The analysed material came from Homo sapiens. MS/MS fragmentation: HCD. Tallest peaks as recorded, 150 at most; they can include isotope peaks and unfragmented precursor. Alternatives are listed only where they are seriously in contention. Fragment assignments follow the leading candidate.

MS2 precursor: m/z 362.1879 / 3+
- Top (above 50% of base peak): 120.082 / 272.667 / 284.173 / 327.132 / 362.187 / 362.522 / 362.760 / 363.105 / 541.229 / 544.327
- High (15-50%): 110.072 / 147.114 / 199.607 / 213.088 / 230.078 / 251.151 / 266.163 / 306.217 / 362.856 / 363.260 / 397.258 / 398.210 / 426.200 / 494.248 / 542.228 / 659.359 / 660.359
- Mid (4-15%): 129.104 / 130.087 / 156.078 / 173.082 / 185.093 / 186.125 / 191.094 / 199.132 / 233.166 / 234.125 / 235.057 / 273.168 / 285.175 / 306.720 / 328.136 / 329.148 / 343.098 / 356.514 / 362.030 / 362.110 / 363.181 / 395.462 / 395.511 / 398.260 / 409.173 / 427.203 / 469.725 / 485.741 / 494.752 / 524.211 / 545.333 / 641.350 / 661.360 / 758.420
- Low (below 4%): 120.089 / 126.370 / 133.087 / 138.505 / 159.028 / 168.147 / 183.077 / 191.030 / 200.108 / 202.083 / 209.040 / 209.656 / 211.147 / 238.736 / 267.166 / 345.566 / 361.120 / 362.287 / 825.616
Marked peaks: 147.114 = y1+; 284.173 = y2+; 397.258 = y3+; 199.132 = y3++; 544.327 = y4+; 272.667 = y4++; 659.359 = y5+; 758.420 = y6+; 494.248 = y8++; 213.088 = b2+; 327.132 = b3+; 426.200 = b4+; 541.229 = b5+; 469.725 = b8++; 129.104 = y1-H2O+; 130.087 = y1-NH3+; 266.163 = y2-H2O+; 641.350 = y5-H2O+; 485.741 = y8-NH3++; 409.173 = b4-NH3+; 185.093 = a2+; 356.514 = precursor-NH3+++; 362.187 = precursor+++; 202.083 = DN-CO internal; 230.078 = DN internal; 251.151 = IH internal; 329.148 = DNV internal; 110.072 = H immonium; 120.082 = F immonium; 267.166 = y2-H2O+ isotope; 273.168 = y4++ isotope; 285.175 = y2+ isotope; 328.136 = b3+ isotope; 362.522 = precursor+++ isotope; 362.856 = precursor+++ 2nd isotope; 398.260 = y3+ isotope; 427.203 = b4+ isotope; 494.752 = y8++ isotope; 542.228 = b5+ isotope; 545.333 = y4+ isotope; 660.359 = y5+ isotope; 661.360 = y5+ 2nd isotope
Likeliest peptide: PDNVDFIHK [very strong]
Modified residues: none; Molecular formula: C49H73N13O15; Error: +6.4 ppm; Backbone bonds with an ion: 8 of 8; Protein's organism: Homo sapiens; Observed mass: 1083.542 Da; Stretches of unproven order: none